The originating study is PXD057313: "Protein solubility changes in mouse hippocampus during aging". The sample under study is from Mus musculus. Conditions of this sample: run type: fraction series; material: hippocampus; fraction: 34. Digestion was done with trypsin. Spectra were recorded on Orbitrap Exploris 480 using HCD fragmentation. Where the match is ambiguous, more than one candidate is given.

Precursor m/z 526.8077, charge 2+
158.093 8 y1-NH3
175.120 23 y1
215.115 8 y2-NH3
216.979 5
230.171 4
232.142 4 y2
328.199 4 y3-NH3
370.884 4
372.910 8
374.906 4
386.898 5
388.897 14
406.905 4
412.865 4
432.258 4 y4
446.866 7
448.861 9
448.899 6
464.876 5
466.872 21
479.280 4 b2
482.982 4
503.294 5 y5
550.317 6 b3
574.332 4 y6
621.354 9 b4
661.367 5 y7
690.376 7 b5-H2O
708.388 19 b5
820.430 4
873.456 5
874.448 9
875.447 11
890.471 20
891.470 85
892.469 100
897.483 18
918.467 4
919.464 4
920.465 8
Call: [TMTpro]-SSAASLGR [very high]
Modifications: a TMTpro tag on the N-terminus; Elemental formula: C37[13C]7H78N12[15N]2O15; Precursor error: +5.9 ppm; Intensity explained: 23%; Bonds covered: 7 of 7; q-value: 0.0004; From protein: Arf-GAP with GTPase, ANK repeat and PH domain-containing protein 2 (Agap2, Q3UHD9); Species: Mus musculus; Neutral mass: 1051.601 Da